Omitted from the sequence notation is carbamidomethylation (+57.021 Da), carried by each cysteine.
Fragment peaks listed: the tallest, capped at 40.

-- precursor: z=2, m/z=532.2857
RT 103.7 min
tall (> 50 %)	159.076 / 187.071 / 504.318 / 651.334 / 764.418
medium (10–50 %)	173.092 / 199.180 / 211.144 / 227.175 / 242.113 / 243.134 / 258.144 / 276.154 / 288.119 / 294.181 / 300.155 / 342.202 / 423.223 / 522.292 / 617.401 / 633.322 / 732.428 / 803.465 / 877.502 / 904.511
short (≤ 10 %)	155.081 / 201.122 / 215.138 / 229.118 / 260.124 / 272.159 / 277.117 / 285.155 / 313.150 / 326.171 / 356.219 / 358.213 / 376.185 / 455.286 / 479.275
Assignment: GEIIEVFEK (99%)
Modifications: none; Formula: C49H78N10O16; Mass error: -2.7 ppm; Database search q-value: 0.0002; From protein: 5-methyltetrahydropteroyltriglutamate--homocysteine methyltransferase (metE, O67606); Species: Aquifex aeolicus; Measured neutral mass: 1062.557 Da; Residues the ladder does not order: G1-E2, E8-K9
Assigned peaks: a2 (159.076) | b2 (187.071) | internal II-CO (199.180) | internal EV-CO (201.122) | internal EI-CO (215.138) | internal II (227.175) | internal EV (229.118) | internal EI (243.134) | y2-H2O (258.144) | a3 (272.159) | y2 (276.154) | internal FE (277.117) | b3 (300.155) | y5(2+) (326.171) | internal IEV (342.202) | internal EII (356.219) | internal EVF (376.185) | y3 (423.223) | internal IIEV (455.286) | y4 (522.292) | y5-H2O (633.322) | y5 (651.334) | y6 (764.418) | y7 (877.502)
Apparently also in the isolation window: SATADLPLFK (2+), giving b3 (260.124) | y2 (294.181) | y4 (504.318) | y5 (617.401) | y6 (732.428) | y7 (803.465) | y8 (904.511)

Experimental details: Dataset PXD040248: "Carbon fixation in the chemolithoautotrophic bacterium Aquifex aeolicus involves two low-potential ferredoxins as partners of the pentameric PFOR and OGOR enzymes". Species sampled: Aquifex aeolicus. Experimental condition: strain: VF5; material: cells; medium: SME mineral medium with thiosulfate under H2/CO2; time: late exponential phase; extract: total protein extract (5% SDS), S-Trap digestion. The proteins had been digested by trypsin. Tandem mass spectra were obtained on Q Exactive by means of HCD fragmentation.